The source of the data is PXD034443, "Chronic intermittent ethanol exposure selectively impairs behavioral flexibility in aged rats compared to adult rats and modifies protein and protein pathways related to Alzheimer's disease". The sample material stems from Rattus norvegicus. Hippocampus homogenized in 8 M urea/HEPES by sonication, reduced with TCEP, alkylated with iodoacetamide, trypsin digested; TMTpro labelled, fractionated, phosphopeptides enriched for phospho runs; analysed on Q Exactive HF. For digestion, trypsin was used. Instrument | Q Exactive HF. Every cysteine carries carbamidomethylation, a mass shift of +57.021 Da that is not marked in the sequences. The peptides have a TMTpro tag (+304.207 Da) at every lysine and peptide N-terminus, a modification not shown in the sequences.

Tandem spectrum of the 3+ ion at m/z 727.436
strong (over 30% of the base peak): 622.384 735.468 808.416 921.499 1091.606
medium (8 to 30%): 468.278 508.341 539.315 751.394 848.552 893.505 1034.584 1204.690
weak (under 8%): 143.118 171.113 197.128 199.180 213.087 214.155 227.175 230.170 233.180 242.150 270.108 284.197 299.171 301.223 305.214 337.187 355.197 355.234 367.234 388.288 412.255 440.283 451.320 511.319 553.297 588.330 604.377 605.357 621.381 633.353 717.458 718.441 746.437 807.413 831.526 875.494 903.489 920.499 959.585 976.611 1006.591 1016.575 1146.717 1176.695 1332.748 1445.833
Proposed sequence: YAPDGIIGLQLINGK (prob. 0.99)
PTMs: only the fixed ones | Molecular formula: C88[13C]14H168N20[15N]4O27 | Explained intensity: 95% | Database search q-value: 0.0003 | From protein: Glutamate receptor ionotropic, NMDA 1 (Grin1, P35439) | Protein positions: 261-275 | Taxon: Rattus norvegicus
Interpreted peaks: 451.320 [y(1)+]; 508.341 [y(2)+]; 622.384 [y(3)+]; 735.468 [y(4)+]; 848.552 [y(5)+]; 976.611 [y(6)+]; 1146.717 [y(8)+]; 468.278 [b(1)+]; 539.315 [b(2)+]; 751.394 [b(4)+]; 808.416 [b(5)+]; 921.499 [b(6)+]; 1034.584 [b(7)+]; 1091.606 [b(8)+]; 1204.690 [b(9)+]; 1332.748 [b(10)+]; 1445.833 [b(11)+]; 604.377 [y(3)-H2O+]; 605.357 [y(3)-NH3+]; 717.458 [y(4)-H2O+]; 718.441 [y(4)-NH3+]; 831.526 [y(5)-NH3+]; 959.585 [y(6)-NH3+]; 903.489 [b(6)-H2O+]; 1016.575 [b(7)-H2O+]; 440.283 [a(1)+]; 511.319 [a(2)+]; 893.505 [a(6)+]; 1006.591 [a(7)+]; 1176.695 [a(9)+]; 143.118 [internal GI-CO]; 171.113 [internal GI]; 199.180 [internal II-CO]; 213.087 [internal PD]; 214.155 [internal LQ-CO]; 227.175 [internal II]; 242.150 [internal LQ]; 270.108 [internal PDG]; 284.197 [internal GII]; 299.171 [internal GLQ]; 355.234 [internal LQL]; 412.255 [internal IGLQ]; 553.297 [internal PDGIIG]; 305.214 [cleaved tag]